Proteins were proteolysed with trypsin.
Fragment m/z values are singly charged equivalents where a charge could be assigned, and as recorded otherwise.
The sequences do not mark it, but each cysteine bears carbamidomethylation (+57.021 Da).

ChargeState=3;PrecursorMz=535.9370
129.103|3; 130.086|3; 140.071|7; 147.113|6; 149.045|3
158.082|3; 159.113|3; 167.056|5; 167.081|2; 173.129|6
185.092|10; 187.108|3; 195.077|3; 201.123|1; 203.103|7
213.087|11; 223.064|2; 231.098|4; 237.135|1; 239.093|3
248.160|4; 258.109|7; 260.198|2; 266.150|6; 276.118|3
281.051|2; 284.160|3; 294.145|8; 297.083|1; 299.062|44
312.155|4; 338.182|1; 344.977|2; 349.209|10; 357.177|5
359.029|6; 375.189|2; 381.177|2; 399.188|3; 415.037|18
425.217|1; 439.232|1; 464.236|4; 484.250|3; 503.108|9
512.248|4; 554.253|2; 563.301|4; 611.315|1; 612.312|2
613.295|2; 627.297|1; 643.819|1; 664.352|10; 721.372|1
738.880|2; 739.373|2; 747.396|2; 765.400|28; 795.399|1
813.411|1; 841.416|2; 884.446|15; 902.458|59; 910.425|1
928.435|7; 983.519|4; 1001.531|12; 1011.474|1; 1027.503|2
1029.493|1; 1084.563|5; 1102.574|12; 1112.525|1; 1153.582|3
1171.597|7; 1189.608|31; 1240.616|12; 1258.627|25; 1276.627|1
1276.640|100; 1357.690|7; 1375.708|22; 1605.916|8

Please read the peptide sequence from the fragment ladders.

Precursor record: m/z 535.9370 | charge 3+ | neutral mass 1604.789 Da.

The y-ion series, read from the C-terminus, with a start of 19.018 (water plus a proton):
y1 147.113: +128.095 = K
y2 248.160: +101.047 = T
y3 349.209: +101.049 = T
y4 464.236: +115.027 = D
y5 563.301: +99.065 = V
y6 664.352: +101.051 = T
y7 765.400: +101.048 = T
y8 902.458: +137.058 = H
y9 1001.531: +99.073 = V
y10 1102.574: +101.043 = T
y11 1189.608: +87.034 = S
y12 1276.640: +87.032 = S
y13 1375.708: +99.068 = V
Subtracting the last y ion from MH+: 230.09 = a gap, perhaps E + T

These steps get as far as {230.09}VSSTVHTTVDTTK, leaving the gaps open.

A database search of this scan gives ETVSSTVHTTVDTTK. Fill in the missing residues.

230.09 = ET (calculated 230.090)
The peptide's calculated mass is 1604.789 Da.

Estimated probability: 99%
Peak labels: y1 (147.113); y2 (248.160); y3 (349.209); y4 (464.236); y5 (563.301); y6 (664.352); y7 (765.400); y8 (902.458); y9 (1001.531); y10 (1102.574); y11 (1189.608); y12 (1276.640); y13 (1375.708); y14^2+ (738.880); b2 (231.098); y1-H2O (129.103); y1-NH3 (130.086); y7-H2O (747.396); y8-H2O (884.446); y9-H2O (983.519); y10-H2O (1084.563); y11-H2O (1171.597); y12-H2O (1258.627); y13-H2O (1357.690); b2-H2O (213.087); b3-H2O (312.155); b4-H2O (399.188); a2 (203.103); VS-CO internal (159.113); TV-CO internal (173.129); VS internal (187.108); TV internal (201.123); VH internal (237.135); SST-H2O internal (258.109); SST internal (276.118); TVH internal (338.182); TVSS internal (375.189); STVH internal (425.217); TVHT internal (439.232)